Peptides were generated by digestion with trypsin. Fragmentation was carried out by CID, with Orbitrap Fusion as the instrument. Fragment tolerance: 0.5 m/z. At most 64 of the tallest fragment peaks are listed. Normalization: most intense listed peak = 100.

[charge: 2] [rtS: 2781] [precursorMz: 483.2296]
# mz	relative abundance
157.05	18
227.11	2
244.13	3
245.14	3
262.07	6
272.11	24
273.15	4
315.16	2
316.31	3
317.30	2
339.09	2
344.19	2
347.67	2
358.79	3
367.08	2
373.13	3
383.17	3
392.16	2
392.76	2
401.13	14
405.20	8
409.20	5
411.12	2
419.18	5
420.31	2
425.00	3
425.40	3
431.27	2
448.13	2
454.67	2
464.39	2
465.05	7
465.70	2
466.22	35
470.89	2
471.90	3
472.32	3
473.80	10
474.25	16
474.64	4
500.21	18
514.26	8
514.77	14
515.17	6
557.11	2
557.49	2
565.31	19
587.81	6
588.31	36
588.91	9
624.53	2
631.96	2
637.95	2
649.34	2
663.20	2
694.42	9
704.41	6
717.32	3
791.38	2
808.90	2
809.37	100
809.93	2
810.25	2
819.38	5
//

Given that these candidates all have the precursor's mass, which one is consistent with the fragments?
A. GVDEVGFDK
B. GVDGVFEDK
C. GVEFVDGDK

Option A, GVDEVGFDK. Matched b and y ion counts: 16 for A, 10 for B and 7 for C.

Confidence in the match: 0.99
Labelled peaks: [(262.07, "y2"), (409.20, "y3"), (466.22, "y4"), (565.31, "y5"), (694.42, "y6"), (347.67, "y6²⁺"), (809.37, "y7"), (405.20, "y7²⁺"), (454.67, "y8²⁺"), (157.05, "b2"), (272.11, "b3"), (401.13, "b4"), (500.21, "b5"), (704.41, "b7"), (819.38, "b8"), (392.16, "y3-NH3"), (383.17, "b4-H2O"), (373.13, "a4"), (474.25, "precursor-H2O²⁺")]